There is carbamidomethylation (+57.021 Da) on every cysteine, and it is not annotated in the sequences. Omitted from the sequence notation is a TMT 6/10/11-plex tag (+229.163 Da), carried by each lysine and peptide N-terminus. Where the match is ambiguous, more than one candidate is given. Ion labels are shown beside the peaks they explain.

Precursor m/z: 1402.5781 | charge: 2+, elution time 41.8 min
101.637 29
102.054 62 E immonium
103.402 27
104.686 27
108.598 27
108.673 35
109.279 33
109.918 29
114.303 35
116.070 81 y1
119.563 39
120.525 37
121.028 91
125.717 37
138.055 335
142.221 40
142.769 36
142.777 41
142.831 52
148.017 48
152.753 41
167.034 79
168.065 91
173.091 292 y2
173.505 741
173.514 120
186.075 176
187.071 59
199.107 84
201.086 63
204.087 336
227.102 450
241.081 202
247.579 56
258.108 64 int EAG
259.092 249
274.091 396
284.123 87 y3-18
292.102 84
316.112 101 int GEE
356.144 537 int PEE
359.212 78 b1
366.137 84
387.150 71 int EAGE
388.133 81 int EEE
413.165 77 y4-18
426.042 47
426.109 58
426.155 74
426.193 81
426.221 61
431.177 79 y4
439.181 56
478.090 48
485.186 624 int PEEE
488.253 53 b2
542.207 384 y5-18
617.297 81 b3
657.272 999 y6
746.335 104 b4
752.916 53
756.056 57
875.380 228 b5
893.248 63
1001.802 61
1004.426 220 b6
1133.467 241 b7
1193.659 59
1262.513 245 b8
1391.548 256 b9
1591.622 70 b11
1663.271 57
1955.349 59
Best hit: EEEEEEEEEAEAGEEAVPEEEGP 99%
PTMs: only the fixed ones
Chemical formula: C111[13C]4H171N24[15N]O56
Calculated mass: 2803.1406 Da
Precursor error: +0.4 ppm
Share of listed intensity explained: 50%
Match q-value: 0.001
Taxon: Homo sapiens
Measured neutral mass: 2803.142 Da

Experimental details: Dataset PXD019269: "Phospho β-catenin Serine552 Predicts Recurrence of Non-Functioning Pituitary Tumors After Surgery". The sample was taken from Homo sapiens. Phosphoproteomic comparison of non-functioning pituitary neuroendocrine tumours grouped as non-invasive/non-recurrent, invasive and recurrent, aiming to find phosphorylation markers of recurrence after surgery. Tumour lysates were pooled per subgroup, TMT 4-plex labelled, combined, fractionated into 12 fractions and each fraction run in duplicate. SDS lysis of frozen tumour tissue, pooling per subgroup, trypsin digestion, TMT 4-plex labelling, basic pH RP fractionation into 12 fractions, TiO2 phosphopeptide enrichment; nanoLC-MS/MS on Orbitrap Fusion/Velos, HCD, data-dependent. Sample details: material: pituitary tumour tissue; clinical group: non-functioning pituitary tumour; extract: TiO2 phosphopeptide enrichment; tmt channels: non-invasive/non-recurrent (126), invasive (127, 129), recurrent (130); fraction: bRPLC fraction 12. Peptides were produced with trypsin as the protease. Dissociation method: HCD.